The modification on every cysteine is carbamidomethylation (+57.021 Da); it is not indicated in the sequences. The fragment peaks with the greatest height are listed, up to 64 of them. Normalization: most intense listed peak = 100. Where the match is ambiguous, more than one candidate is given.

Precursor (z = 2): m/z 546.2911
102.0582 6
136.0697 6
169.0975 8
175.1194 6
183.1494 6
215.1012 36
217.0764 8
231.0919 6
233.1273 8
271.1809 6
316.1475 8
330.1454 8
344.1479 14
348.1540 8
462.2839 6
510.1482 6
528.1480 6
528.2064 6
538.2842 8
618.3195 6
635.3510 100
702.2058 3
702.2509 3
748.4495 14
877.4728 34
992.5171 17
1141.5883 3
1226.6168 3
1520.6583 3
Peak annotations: 175.12 -> y1; 635.35 -> y5; 748.45 -> y6; 877.47 -> y7; 992.52 -> y8; 215.10 -> b2; 344.15 -> b3; 271.18 -> y2-NH3; 618.32 -> y5-NH3; 316.15 -> a3; 330.15 -> int(PYS-H2O); 348.15 -> int(PYS)
Sequence: VDELPYSIR - very high, 99%
Modified residues: none
Molecular formula: C49H78N12O16
Precursor mass error: +1.6 ppm
Observed mass: 1090.568 Da

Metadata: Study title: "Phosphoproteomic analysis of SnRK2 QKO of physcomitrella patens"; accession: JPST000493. Phosphopeptide analysis by LC-MS/MS on a TripleTOF 5600; identification with Mascot and label-free quantification with Skyline. Digest: trypsin. The mass spectrometer was TripleTOF 5600.